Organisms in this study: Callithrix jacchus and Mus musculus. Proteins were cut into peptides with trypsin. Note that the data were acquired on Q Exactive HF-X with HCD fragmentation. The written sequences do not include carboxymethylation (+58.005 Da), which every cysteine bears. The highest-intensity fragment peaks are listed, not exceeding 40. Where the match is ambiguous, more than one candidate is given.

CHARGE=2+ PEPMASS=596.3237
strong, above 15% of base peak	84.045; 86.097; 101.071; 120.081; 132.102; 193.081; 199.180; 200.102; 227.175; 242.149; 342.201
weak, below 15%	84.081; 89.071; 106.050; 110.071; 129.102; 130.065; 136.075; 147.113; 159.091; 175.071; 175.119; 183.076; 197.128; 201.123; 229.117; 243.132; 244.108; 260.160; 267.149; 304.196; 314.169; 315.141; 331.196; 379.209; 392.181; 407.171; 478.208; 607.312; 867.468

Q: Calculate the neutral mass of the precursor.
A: M = (m/z − 1.00728) × 2 = 1190.633 Da.

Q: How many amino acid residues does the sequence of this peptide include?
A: It has 10 residues.

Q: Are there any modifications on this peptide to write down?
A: No, none.

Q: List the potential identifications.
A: LLDLYGWAQL - 0.99

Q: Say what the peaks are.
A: 132.102 y1 +L | 260.160 y2 +Q | 331.196 y3 +A | 227.175 b2 +LL | 342.201 b3 +D | 242.149 y2-H2O | 243.132 y2-NH3 | 314.169 y3-NH3 | 199.180 a2 | 200.102 int AQ | 201.123 int LD-CO | 229.117 int LD | 244.108 int GW | 392.181 int DLY | 407.171 int YGW | 478.208 int YGWA | 84.045 imm(Q-NH3) | 86.097 imm(L/I) | 101.071 imm(Q) | 136.075 imm(Y) | 159.091 imm(W)

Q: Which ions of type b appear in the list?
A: b2 and b3.